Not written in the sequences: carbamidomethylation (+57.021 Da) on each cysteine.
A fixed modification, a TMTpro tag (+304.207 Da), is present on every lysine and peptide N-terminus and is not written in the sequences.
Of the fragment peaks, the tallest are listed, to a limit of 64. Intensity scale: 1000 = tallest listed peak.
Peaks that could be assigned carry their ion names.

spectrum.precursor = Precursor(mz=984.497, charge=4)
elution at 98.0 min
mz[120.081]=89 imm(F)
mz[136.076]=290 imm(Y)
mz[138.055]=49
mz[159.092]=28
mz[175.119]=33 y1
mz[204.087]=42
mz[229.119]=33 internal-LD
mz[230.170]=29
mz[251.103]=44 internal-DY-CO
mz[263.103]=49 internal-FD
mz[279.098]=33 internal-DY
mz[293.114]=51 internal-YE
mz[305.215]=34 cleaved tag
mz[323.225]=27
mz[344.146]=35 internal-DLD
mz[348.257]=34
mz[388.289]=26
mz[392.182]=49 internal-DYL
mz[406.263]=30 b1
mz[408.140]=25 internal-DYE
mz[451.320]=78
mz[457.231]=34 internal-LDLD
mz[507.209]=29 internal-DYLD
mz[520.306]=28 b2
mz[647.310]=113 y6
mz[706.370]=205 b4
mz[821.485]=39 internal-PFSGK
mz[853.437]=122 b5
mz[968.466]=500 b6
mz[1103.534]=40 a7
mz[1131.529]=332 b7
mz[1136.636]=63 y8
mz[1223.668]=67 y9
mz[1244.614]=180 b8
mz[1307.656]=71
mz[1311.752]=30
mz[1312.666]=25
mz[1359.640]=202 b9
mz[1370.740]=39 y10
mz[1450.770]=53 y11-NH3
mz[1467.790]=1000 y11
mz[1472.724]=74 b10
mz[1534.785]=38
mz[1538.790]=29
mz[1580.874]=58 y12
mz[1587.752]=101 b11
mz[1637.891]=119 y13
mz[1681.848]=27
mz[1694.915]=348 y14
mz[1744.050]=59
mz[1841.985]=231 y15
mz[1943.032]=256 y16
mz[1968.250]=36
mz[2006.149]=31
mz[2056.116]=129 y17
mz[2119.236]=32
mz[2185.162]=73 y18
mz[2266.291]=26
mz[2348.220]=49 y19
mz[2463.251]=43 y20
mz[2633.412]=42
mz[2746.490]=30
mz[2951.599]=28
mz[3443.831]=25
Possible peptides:
* TNGEFDYLDLDYEITFGGIPFSGKPSSSNR [99%]
Molecular formula: C165[13C]14H266N38[15N]4O57; Monoisotopic mass: 3933.9558 Da; Explained intensity: 86%; Cleavages seen: 23 of 29; Measured neutral mass: 3933.959 Da

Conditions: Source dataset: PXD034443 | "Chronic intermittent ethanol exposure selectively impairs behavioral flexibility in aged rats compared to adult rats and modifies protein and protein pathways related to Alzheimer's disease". In terms of species, the sample is from Rattus norvegicus. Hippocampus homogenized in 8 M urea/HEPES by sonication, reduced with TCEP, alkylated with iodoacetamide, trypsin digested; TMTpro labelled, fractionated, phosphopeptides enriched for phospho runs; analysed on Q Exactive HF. Sample details: material: hippocampus; time: aged (70 weeks old at start); tmt mix: ethanol gavage and water gavage rats; fraction: 4. The protein sample was treated with trypsin for digestion. Mass spectrometer used: Q Exactive HF.